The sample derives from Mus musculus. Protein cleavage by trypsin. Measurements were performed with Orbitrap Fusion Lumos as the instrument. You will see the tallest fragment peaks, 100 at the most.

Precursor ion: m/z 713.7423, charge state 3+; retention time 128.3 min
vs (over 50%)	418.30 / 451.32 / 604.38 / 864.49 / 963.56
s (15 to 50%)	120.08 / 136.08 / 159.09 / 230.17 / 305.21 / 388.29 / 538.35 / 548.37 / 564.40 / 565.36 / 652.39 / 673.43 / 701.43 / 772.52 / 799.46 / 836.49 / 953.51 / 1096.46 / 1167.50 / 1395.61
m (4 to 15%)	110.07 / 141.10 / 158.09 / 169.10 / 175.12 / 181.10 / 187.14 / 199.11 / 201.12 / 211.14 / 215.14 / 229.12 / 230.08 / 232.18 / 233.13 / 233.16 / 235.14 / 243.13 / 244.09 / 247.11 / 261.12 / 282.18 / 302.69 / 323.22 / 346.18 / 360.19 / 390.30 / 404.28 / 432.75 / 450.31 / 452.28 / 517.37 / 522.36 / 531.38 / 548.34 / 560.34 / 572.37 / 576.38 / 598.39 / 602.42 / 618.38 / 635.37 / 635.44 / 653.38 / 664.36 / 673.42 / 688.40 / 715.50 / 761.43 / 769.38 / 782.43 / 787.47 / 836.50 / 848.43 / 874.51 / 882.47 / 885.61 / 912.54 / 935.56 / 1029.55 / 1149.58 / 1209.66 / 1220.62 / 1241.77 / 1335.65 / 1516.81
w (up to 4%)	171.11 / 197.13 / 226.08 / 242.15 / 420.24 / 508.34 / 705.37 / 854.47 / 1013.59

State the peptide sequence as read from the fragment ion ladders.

Precursor m/z = 713.7423, charge = 3+, neutral mass = 2138.205 Da.

Stepping through the y ions from the C-terminus, beginning from water plus a proton (19.018):
y1 451.32: +432.30 = K(+304.21)
y2 565.36: +114.04 = N
y3 652.39: +87.03 = S
y4 799.46: +147.07 = F
y5 912.54: +113.08 = L/I
y6 1013.59: +101.05 = T
Taking the last y ion from MH+ leaves 1125.62 = a gap, not read here

From the N-terminus, the b series, with one proton (1.007) as its origin:
b1 418.30: +417.29 = L/I with the terminal +304.21
b2 604.38: +186.08 = W
b3 701.43: +97.05 = P
b4 864.49: +163.06 = Y
b5 963.56: +99.07 = V

Across the two ladders, b 963.56 to the complement of y 1013.59: 163.07 = Y

With a calculated mass of 2138.206 Da, (tmtpro)-IWPYVYTLFSNK(tmtpro) is the matched peptide. These steps cannot tell L from I.

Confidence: 99%
Fragment matches: y1+ = 451.32 | y2+ = 565.36 | y3+ = 652.39 | y4+ = 799.46 | y5+ = 912.54 | y6+ = 1013.59 | b1+ = 418.30 | b2+ = 604.38 | b3+ = 701.43 | b4+ = 864.49 | b5+ = 963.56 | y2-NH3+ = 548.34 | y3-NH3+ = 635.37 | b7-H2O+ = 1209.66 | a1+ = 390.30 | a2+ = 576.38 | a3+ = 673.43 | a4+ = 836.50 | a5+ = 935.56 | int. TL-CO = 187.14 | int. TL-H2O = 197.13 | int. TL = 215.14 | int. PY-CO = 233.13 | int. PY = 261.12 | int. PYV = 360.19 | imm(F) = 120.08 | imm(Y) = 136.08 | imm(W) = 159.09 | intact tag = 305.21